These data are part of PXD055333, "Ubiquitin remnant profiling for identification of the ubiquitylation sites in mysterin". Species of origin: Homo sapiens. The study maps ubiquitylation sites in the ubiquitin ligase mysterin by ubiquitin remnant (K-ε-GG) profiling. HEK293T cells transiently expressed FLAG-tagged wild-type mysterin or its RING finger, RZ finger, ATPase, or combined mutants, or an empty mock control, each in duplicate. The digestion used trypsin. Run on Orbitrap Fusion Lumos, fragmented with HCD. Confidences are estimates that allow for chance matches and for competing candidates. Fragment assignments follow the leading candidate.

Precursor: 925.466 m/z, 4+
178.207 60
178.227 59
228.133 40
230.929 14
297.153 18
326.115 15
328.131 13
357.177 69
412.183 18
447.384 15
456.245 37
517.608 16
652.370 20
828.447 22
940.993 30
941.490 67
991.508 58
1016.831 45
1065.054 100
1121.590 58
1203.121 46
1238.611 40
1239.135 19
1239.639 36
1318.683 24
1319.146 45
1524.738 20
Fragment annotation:
| m/z | ion |
|---|---|
| 940.993 | y15^2 |
| 991.508 | y16^2 |
| 1065.054 | y17^2 |
| 1121.590 | y18^2 |
| 1203.121 | y19^2 |
| 228.133 | b2 |
| 357.177 | b3 |
| 456.245 | b4 |
| 652.370 | b6 |
| 412.183 | int PNEA |
Candidates:
- VQEVPVPNEAC[Carbamidomethyl]AYLFTPEWLQGINK[GG]DRPTGR [fairly confident]
Modified residues: carbamidomethylation on C11 and a diglycine remnant of ubiquitin on K25; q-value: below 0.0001; Protein match: Rho guanine nucleotide exchange factor 40 (ARHGEF40, Q8TER5); Residues: 131-161; Species: Homo sapiens; Stretches of unproven order: V1-Q2, P5-V6, P7-A12, P17-R31